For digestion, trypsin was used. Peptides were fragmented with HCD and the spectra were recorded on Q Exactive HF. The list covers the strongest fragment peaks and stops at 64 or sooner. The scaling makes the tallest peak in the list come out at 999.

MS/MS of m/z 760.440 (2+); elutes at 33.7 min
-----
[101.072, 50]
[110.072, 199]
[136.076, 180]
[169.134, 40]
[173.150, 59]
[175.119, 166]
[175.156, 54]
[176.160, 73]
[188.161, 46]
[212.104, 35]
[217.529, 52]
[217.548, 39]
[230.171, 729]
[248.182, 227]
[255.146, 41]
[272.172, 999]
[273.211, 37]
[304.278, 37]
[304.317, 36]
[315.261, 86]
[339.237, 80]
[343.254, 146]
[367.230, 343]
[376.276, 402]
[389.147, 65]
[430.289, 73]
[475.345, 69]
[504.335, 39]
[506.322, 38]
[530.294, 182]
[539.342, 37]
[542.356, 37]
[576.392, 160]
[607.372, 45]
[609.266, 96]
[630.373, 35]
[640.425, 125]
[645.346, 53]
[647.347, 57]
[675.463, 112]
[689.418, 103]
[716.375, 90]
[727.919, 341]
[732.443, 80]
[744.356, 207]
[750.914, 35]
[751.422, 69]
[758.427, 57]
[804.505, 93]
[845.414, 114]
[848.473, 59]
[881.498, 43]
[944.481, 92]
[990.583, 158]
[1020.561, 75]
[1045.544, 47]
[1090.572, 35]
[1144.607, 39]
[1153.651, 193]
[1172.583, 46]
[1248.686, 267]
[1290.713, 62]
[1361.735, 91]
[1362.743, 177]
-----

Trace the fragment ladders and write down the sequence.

The precursor m/z of 760.440 at charge 2+ translates to a neutral mass of 1518.865 Da.

y series, reading in from the C-terminus, initial value water plus a proton (19.018):
y1 376.276: +357.258 = K(+229.16)
y2 475.345: +99.069 = V
y3 576.392: +101.047 = T
y4 675.463: +99.071 = V
y5 804.505: +129.042 = E
y6 990.583: +186.078 = W
y7 1153.651: +163.068 = Y
From the last y ion to the intact peptide (MH+): 366.22 = H with the terminal +229.16

b ions in order from the N-terminus, measured from a proton (1.007):
b1 367.230: +366.223 = H with the terminal +229.16
b2 530.294: +163.064 = Y
b3 716.375: +186.081 = W
b4 845.414: +129.039 = E
b5 944.481: +99.067 = V
b6 1045.544: +101.063 = T
b7 1144.607: +99.063 = V
Whole peptide (MH+, less water) minus the last b ion: 357.26 = K(+229.16)

The peptide in the match is (tmt)-HYWEVTVK(tmt), at 1518.860 Da by calculation.

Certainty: confident
Interpreted peaks:
imm. H	110.072
imm. Y	136.076
cleaved tag	230.171
a1	339.237
b1	367.230
y1	376.276
y2	475.345
b2	530.294
y3	576.392
y4	675.463
b3	716.375
y5	804.505
b4	845.414
b5	944.481
y6	990.583
b6	1045.544
b7	1144.607
y7	1153.651